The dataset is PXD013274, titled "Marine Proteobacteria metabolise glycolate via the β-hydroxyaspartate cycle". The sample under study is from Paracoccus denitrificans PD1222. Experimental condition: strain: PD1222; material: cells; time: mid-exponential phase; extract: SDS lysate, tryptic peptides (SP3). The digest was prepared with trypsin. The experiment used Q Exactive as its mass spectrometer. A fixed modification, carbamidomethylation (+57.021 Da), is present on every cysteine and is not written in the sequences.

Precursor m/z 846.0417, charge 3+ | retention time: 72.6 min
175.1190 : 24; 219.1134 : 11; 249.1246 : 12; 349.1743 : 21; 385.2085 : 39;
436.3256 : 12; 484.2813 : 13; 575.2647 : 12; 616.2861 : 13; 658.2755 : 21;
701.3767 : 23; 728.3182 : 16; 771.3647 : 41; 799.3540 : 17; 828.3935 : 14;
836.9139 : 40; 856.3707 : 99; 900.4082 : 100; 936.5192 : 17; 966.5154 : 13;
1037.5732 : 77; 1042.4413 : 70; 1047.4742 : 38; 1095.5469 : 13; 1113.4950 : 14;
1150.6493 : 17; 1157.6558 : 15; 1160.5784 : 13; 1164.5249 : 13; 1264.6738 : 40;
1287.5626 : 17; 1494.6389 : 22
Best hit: RGEDEALEFTTSSAWGASYESDK 99%
Calculated mass: 2535.1038 Da | Backbone bonds with an ion: 11 of 22 | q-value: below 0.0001 | Organism: Paracoccus denitrificans | Observed mass: 2535.103 Da | Order taken from the database: R1-A6, S18-E20, S21-K23
Fragment assignments: 249.1246 int. FT, 349.1743 y3, 616.2861 b11-H2O^2, 658.2755 b6, 728.3182 y6, 771.3647 b7, 799.3540 y7, 856.3707 y8, 900.4082 b8, 1042.4413 y9, 1047.4742 b9, 1113.4950 y10, 1287.5626 y12